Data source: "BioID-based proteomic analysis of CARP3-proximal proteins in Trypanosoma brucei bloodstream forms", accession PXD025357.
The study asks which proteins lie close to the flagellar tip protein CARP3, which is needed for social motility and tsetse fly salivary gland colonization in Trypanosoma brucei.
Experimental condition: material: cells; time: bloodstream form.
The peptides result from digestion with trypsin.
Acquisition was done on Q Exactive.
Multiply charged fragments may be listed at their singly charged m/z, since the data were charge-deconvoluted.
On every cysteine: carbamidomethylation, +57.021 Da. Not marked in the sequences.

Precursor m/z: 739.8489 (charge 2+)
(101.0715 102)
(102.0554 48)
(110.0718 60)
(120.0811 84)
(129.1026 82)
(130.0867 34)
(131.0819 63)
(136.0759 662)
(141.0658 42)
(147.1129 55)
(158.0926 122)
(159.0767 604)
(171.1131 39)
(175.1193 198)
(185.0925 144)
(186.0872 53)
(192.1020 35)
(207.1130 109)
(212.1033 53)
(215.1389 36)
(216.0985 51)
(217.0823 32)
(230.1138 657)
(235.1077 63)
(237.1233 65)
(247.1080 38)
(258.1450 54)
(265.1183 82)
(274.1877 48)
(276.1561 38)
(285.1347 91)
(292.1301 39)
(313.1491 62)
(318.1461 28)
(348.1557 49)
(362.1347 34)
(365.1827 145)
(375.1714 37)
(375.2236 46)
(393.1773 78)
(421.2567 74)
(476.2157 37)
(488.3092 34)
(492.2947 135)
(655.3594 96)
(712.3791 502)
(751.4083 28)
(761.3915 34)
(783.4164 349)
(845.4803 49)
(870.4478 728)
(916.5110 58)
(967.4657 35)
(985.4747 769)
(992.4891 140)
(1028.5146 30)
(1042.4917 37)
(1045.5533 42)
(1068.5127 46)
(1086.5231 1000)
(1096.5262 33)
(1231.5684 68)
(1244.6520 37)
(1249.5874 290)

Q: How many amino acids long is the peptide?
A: It contains 14 residues.

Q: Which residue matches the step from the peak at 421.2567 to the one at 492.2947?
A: Peak-to-peak difference 71.0380; matches alanine (A), residue mass 71.0371.

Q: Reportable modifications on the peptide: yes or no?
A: No, nothing to report.

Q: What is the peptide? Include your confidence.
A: TGAYTDSAGYAFVR 99%

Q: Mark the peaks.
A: imm. F (120.0811), a2 (131.0819), imm. Y (136.0759), b2-H2O (141.0658), y1-NH3 (158.0926), b2 (159.0767), y1 (175.1193), internal AY-CO (207.1130), b3-H2O (212.1033), internal SAG (216.0985), internal TD (217.0823), b3 (230.1138), internal AY (235.1077), internal YT-CO (237.1233), internal YT-H2O (247.1080), internal YT (265.1183), y2 (274.1877), internal GAY (292.1301), a4 (365.1827), b4-H2O (375.1714), b4 (393.1773), y3 (421.2567), b5-H2O (476.2157), y4 (492.2947), y5 (655.3594), y6 (712.3791), y7 (783.4164), y8 (870.4478), y9-H2O (967.4657), y9 (985.4747), y10-H2O (1068.5127), y10 (1086.5231), y11-H2O (1231.5684), y11 (1249.5874)

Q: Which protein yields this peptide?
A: Alanine aminotransferase, putative (TB927.1.3950, Q4GYI2), residues 186 to 199.

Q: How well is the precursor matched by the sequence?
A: Expected m/z 739.8492; deviation -0.3 ppm.

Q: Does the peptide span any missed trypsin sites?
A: Missed sites: 0.